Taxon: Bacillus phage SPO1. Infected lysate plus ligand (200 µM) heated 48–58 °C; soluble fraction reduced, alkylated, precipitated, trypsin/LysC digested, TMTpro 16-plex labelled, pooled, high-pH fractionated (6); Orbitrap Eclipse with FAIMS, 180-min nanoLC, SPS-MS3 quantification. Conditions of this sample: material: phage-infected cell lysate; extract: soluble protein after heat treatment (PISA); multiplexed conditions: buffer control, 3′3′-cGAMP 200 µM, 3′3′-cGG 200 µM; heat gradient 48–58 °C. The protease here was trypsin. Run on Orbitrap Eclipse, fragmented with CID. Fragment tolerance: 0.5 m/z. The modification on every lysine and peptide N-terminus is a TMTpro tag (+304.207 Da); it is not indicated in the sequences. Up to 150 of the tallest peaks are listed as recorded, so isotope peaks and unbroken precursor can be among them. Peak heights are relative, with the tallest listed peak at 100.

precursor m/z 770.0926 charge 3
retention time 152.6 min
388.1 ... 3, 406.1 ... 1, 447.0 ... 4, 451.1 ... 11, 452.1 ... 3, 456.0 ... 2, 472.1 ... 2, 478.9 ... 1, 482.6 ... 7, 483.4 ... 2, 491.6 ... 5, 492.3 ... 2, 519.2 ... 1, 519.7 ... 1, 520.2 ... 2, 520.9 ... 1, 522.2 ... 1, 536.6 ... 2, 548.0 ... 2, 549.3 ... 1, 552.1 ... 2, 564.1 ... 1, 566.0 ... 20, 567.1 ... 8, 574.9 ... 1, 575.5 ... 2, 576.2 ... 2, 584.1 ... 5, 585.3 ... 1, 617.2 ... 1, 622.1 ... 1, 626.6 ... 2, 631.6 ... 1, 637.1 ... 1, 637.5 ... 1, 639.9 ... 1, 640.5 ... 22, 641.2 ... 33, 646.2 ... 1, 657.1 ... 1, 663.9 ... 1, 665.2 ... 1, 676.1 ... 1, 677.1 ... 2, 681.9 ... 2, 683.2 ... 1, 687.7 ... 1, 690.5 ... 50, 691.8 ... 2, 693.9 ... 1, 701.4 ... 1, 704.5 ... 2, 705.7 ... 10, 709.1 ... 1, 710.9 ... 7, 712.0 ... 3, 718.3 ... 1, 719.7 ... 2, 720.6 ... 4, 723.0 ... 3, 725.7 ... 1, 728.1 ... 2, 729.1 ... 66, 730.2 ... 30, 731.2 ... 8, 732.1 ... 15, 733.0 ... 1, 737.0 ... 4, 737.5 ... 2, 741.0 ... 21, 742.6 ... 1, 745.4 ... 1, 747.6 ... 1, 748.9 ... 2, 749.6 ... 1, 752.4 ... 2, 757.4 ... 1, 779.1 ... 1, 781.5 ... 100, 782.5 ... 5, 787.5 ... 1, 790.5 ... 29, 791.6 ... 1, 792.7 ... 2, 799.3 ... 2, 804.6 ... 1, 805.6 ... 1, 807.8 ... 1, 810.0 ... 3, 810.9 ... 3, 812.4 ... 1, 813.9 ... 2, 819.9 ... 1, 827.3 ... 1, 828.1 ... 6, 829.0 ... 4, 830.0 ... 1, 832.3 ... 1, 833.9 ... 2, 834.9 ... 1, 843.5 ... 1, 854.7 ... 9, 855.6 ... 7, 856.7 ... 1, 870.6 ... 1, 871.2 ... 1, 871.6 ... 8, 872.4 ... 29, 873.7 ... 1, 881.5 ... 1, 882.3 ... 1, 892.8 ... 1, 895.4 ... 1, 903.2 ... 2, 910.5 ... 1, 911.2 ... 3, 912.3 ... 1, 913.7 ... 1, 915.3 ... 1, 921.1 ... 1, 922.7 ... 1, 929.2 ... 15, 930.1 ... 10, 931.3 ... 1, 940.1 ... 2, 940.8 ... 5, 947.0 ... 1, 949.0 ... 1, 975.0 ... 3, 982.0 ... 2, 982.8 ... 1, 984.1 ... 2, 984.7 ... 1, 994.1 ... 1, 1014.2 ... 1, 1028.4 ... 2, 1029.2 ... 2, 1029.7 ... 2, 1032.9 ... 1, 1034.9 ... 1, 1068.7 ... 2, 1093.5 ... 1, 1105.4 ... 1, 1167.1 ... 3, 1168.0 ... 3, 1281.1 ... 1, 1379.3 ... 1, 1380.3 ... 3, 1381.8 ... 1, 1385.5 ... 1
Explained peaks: y1 +K (451.1); y2 +D (566.0); y3 +Y (729.1); y4 +V (828.1); y6 +VT (1028.4); y12^2+ (813.9); b7^2+ (520.2); b8^2+ +Q (584.1); b9^2+ +L (641.2); b10^2+ +V (690.5); b12^2+ +TV (790.5); b13^2+ +Y (872.4); b12-H2O^2+ (781.5); b11-H2O^2+ or b11-NH3^2+ (732.1); b11^2+ or y11-H2O^2+ (741.0); y5 or b14^2+ (929.2); y1 isotope (452.1); y2 isotope (567.1); y3 isotope (730.2)
Call: DVYQTAGQLVTVYDK
Match confidence: very strong
Modifications: only the fixed ones; Formula: C92[13C]14H168N20[15N]4O32; Mass error: -2.1 ppm; Bonds covered: 9 of 14; Order not fixed by the main ion series: D1-Y3, Q4-G7